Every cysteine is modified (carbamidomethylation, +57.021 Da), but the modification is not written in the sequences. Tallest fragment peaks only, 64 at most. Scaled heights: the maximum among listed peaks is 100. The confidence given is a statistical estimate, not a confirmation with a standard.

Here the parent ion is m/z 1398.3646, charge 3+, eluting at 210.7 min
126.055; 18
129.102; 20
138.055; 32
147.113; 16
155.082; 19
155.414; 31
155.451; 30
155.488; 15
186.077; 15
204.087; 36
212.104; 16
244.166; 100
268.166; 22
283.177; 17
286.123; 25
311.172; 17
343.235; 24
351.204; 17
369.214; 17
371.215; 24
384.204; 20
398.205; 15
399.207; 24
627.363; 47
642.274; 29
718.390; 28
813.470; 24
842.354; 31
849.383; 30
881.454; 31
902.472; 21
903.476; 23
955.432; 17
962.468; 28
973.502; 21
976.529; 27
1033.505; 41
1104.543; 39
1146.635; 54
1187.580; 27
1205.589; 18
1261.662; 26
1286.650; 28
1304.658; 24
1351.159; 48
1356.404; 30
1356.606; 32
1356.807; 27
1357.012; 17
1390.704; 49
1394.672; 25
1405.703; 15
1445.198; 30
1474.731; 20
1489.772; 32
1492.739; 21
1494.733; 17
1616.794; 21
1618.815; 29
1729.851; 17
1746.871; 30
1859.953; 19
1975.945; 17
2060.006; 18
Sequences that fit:
1. MPGITSFDLAATVTSPGGVSEDAEIQEVEDGLYSVHFVPK | 0.98
Molecular formula: C186H286N44O64S; Monoisotopic mass: 4192.0198 Da; Precursor error: +12.4 ppm; Explained intensity: 66%; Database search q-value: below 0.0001; Neutral mass: 4192.072 Da
Peak assignments: y1-18 129.102, y1 147.113, PG internal 155.082, PGG internal 212.104, y2 244.166, PGI internal 268.166, b3 286.123, PGGV internal 311.172, y3 343.235, PGIT internal 369.214, a4 371.215, VHF internal 384.204, PGGVS internal 398.205, b4 399.207, y5 627.363, y7 813.470, b8 849.383, b9 962.468, y8 976.529, b10 1033.505, b11 1104.543, y10 1146.635, b12-18 1187.580, b12 1205.589, y11 1261.662, b13-18 1286.650, b13 1304.658, y25^2 1351.159, y12 1390.704, y26^2 1394.672, b14 1405.703, y27^2 1445.198, b15-18 1474.731, y13 1489.772, b15 1492.739, y28^2 1494.733, y14 1618.815, y15-17 1729.851, y15 1746.871, y16 1859.953

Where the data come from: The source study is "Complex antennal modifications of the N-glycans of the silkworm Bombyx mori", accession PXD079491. Species of origin: Bombyx mori. Conditions of this sample: extract: HILIC glycopeptide enrichment, trypsin in-solution digest. Enzyme used for proteolysis: trypsin. Fragment spectra were generated by HCD and measured on Q Exactive HF.